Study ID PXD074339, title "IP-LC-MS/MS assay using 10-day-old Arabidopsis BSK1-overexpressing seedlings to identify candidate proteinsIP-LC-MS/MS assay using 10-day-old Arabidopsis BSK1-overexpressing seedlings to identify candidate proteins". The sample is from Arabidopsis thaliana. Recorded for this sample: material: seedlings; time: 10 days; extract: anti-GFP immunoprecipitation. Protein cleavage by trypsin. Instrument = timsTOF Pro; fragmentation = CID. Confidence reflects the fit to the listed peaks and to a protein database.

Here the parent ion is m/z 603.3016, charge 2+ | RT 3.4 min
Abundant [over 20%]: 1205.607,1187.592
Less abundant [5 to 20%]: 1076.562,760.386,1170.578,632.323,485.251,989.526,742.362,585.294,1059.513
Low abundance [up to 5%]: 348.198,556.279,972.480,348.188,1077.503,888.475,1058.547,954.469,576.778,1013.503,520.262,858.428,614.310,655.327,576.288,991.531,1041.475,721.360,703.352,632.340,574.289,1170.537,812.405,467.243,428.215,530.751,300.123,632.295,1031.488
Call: ESTKQFHNSK
P(correct): 0.99
Modifications: none
Formula: C51H80N16O18
Calculated mass: 1204.5836 Da
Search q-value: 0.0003
Neutral mass: 1204.589 Da
Order not fixed by the main ion series: N8-K10
Fragment ions: 348.188: y3; 485.251: y4; 632.323: y5; 760.386: y6; 888.475: y7; 989.526: y8; 1076.562: y9; 574.289: b5; 721.360: b6; 858.428: b7; 467.243: y4-H2O; 614.310: y5-H2O; 742.362: y6-H2O; 1058.547: y9-H2O; 300.123: b3-H2O; 428.215: b4-H2O; 556.279: b5-H2O; 703.352: b6-H2O; 1041.475: b9-H2O; 1205.607: prec